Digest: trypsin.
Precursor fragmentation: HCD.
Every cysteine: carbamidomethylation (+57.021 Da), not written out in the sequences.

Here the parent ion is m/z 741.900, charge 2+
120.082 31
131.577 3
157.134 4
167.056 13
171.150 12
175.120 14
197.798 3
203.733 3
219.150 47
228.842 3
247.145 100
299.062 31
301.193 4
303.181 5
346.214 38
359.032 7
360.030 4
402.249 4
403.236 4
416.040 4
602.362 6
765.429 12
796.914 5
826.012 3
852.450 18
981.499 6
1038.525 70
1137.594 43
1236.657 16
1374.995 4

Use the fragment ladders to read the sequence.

The precursor sits at m/z 741.900 with charge 2+, so the neutral mass is 1481.785 Da.

With water plus a proton (19.018) as the starting point, the y ladder from the C-terminus reads:
y1 175.120: +156.102 = R
y2 303.181: +128.061 = Q
y3 402.249: +99.068 = V
y5 602.362: +200.113 = a gap that could be L/I + S, or T + V
y6 765.429: +163.067 = Y
y7 852.450: +87.021 = S
y8 981.499: +129.049 = E
y9 1038.525: +57.026 = G
y10 1137.594: +99.069 = V
y11 1236.657: +99.063 = V
How far from the last y ion to MH+? 246.14 = a gap that could be F + V

We read the b series from the N-terminus, starting from a proton (1.007):
b2 247.145: +246.138 = a gap that could be F + V
b3 346.214: +99.069 = V

The steps fix (246.138 Da)VVGESY(200.113 Da)VQR, where a mass stands for residues that they leave open.

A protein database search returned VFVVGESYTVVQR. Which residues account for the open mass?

VF weighs 246.137, for the gap of 246.138.
TV weighs 200.116, for the gap of 200.113.
Whole peptide: calculated 1481.788 Da, measured 1481.785.

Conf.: confident
Peak identities: {"120.082": "imm. F", "175.120": "y1", "219.150": "a2", "247.145": "b2", "303.181": "y2", "346.214": "b3", "402.249": "y3", "403.236": "internal FVVG", "602.362": "y5", "765.429": "y6", "852.450": "y7", "981.499": "y8", "1038.525": "y9", "1137.594": "y10", "1236.657": "y11"}